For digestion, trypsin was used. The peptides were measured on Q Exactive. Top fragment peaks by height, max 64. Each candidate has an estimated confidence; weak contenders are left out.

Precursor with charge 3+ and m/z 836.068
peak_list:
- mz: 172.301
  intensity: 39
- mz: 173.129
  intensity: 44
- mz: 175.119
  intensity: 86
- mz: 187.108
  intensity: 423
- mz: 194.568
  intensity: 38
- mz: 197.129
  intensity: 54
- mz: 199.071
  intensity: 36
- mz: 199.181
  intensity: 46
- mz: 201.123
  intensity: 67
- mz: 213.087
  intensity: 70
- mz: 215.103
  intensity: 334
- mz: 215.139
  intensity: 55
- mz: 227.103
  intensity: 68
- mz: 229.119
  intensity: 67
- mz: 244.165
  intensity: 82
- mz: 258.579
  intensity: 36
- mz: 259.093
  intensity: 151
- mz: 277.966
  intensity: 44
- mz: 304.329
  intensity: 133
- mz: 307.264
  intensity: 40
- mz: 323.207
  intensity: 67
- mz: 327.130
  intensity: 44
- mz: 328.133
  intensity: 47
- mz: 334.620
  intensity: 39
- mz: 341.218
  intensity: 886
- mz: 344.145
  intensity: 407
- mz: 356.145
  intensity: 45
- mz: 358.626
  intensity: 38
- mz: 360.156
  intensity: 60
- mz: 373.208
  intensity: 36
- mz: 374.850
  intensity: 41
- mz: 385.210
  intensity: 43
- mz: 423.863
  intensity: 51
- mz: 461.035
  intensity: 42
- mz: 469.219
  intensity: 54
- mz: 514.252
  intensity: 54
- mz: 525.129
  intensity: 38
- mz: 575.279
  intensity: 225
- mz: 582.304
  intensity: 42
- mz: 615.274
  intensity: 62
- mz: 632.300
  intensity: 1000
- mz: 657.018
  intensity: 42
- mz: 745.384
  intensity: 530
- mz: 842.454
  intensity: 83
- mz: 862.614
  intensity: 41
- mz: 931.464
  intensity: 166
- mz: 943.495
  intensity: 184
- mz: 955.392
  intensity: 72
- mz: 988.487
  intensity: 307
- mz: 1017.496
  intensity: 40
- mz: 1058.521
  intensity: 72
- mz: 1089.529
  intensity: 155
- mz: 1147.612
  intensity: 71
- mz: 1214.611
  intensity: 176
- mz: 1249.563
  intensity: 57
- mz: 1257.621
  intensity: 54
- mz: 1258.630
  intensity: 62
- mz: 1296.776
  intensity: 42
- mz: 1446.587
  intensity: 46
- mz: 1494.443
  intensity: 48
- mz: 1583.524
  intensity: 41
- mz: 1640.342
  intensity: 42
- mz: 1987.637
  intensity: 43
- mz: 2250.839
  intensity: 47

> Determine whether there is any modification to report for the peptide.
Yes, this peptide carries carbamidomethylation on C12.

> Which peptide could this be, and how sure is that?
FPSHFLLNTEAC[+57.0215]TGWIGPSSER
Conf.: 98%

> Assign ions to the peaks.
632.30: y6, 341.22: internal-LLN, 745.38: y7, 988.49: y9, 575.28: y5, 931.46: y8, 1089.53: y10, 175.12: y1, 842.45: b7, 615.27: y6-NH3, 1258.63: b11 M+1, 1249.56: y11, 469.22: b4, 1257.62: b11, 582.30: internal-PSHFL

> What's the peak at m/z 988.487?
The signal at m/z 988.487 corresponds to y9, namely the last 9 residues (GWIGPSSER), charge 1+.

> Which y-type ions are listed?
y1, y5, y6, y7, y8, y9, y10 and y11.

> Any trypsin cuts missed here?
None present.

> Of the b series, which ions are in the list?
b4, b7 and b11.